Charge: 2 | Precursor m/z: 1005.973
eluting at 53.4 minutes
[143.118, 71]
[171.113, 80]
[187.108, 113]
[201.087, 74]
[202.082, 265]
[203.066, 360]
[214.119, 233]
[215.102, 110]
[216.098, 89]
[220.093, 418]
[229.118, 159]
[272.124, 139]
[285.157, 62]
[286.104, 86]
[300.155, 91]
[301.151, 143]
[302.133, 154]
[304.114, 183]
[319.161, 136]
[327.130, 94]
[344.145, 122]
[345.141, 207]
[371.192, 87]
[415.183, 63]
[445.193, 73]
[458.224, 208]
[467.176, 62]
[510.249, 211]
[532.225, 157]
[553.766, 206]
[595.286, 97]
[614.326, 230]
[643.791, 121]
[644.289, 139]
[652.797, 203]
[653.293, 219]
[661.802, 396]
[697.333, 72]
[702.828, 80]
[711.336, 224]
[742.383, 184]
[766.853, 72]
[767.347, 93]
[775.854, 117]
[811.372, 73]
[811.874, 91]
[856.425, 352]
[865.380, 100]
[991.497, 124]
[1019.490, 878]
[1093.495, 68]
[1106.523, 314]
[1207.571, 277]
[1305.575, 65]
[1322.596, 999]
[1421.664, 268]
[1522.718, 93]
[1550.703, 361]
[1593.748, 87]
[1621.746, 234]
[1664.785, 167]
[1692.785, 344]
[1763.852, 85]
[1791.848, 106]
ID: [Acetyl]-SSQIRQNYSTDVEAAVNS
Estimated probability: 99%
Calculated monoisotopic mass: 2009.9290 Da; Matched intensity: 93%; Backbone bonds with an ion: 14 of 17; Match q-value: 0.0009; Source protein: Ferritin light chain (FTL, P02792); Location: 2-19; Organism: Homo sapiens; Stretches of unproven order: S1-Q3, N17-S18
Identified fragments: b_11 = 1322.596, b_8 = 1019.490, y_2 = 220.093, b_11^2+ = 661.802, b_13 = 1550.703, y_2-NH3 = 203.066, b_7 = 856.425, b_15 = 1692.785, b_9 = 1106.523, b_10 = 1207.571, b_12 = 1421.664, y_2-H2O = 202.082, b_14 = 1621.746, int(VN) = 214.119, b_5 = 614.326, b_12^2+ = 711.336, b_11-NH3^2+ = 653.293, b_4 = 458.224, b_3 = 345.141, b_9^2+ = 553.766, b_11-H2O^2+ = 652.797, b_6 = 742.383, int(STD) = 304.114, a_15 = 1664.785, int(VE) = 229.118, y_3-NH3 = 302.133, y_3-H2O = 301.151, int(EAA) = 272.124, y_3 = 319.161, a_8 = 991.497, int(DVE) = 344.145, b_13^2+ = 775.854, int(DV-CO) = 187.108, int(DV) = 215.102, b_16 = 1791.848, b_10-H2O^2+ = 595.286, b_3-H2O = 327.130, a_13 = 1522.718, b_13-NH3^2+ = 767.347, int(VEA) = 300.155, b_14^2+ isotope = 811.874, int(SQ) = 216.098, a_14 = 1593.748, int(VEAA) = 371.192, int(STD-H2O) = 286.104, a_16 = 1763.852, int(AV) = 171.113, b_12-NH3^2+ = 702.828, int(EA) = 201.087, b_14^2+ = 811.372, int(TDVE) = 445.193, b_13-H2O^2+ = 766.853, int(AV-CO) = 143.118, b_11-NH3 = 1305.575, int(DVEA) = 415.183, int(AVN) = 285.157, int(YSTD) = 467.176

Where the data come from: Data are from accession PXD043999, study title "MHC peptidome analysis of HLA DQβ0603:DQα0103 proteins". Source species: Homo sapiens. HLA-DQ peptides eluted from purified protein, C18 cartridge cleanup (0.1% TFA wash, 50% acetonitrile elution), nanoLC C18 60 min gradient, Q Exactive data-dependent CID MS/MS, label free. Measurement was carried out with no protease digestion. Instrument = Q Exactive; fragmentation = HCD.